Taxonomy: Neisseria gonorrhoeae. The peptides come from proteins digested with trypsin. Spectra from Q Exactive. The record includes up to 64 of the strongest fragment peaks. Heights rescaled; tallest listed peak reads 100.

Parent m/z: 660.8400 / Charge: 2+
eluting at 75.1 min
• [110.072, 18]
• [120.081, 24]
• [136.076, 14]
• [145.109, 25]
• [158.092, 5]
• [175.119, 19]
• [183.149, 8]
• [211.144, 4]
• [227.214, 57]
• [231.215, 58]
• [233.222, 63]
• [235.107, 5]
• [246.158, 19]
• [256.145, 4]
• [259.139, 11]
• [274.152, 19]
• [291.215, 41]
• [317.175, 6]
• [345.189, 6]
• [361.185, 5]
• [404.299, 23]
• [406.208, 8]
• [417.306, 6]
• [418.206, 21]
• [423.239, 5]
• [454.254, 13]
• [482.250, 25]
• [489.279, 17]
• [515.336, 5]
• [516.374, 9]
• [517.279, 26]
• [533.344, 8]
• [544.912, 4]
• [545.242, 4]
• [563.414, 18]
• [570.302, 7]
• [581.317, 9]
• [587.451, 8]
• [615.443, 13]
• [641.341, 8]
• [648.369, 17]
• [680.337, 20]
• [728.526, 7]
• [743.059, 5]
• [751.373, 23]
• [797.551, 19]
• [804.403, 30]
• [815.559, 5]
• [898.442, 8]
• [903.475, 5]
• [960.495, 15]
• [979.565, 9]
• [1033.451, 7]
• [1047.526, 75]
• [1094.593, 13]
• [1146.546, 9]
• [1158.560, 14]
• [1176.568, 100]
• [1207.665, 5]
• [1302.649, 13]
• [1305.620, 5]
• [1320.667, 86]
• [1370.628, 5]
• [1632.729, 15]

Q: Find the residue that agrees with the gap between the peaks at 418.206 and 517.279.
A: Subtraction gives 99.073, which matches the residue mass of valine (V) (99.068).

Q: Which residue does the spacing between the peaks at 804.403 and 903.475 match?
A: The residue mass of valine (V) is 99.068, which matches the gap of 99.072.

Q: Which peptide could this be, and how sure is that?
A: {"[iTRAQ4plex]-ESGVYAFFTR": "confident, 99%"}

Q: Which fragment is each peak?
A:
F immonium	120.081
Y immonium	136.076
whole tag	145.109
y1-NH3	158.092
y1	175.119
a1	246.158
y2-NH3	259.139
b1	274.152
b2	361.185
y3-NH3	406.208
b3	418.206
y3	423.239
a4	489.279
b4	517.279
y4	570.302
y5	641.341
b5	680.337
b6	751.373
y6	804.403
b7	898.442
y7	903.475
y8	960.495
y9	1047.526
precursor	1320.667

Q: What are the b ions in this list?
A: b1, b2, b3, b4, b5, b6 and b7.

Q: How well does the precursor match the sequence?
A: The computed m/z is 660.8389; the error is therefore +1.7 ppm.

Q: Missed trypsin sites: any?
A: The peptide contains none.